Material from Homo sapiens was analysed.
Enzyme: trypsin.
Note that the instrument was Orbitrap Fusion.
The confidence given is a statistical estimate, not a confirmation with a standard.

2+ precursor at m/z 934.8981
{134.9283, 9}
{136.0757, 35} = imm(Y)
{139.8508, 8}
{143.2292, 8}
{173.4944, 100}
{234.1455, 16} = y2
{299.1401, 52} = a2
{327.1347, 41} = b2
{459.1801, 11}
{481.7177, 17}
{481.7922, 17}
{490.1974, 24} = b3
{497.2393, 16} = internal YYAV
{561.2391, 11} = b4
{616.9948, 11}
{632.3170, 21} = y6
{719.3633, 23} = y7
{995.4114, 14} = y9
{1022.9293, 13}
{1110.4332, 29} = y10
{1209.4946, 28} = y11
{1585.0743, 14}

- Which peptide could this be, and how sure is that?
  YYYAVVDC(+58.01)DSPETASK (99%)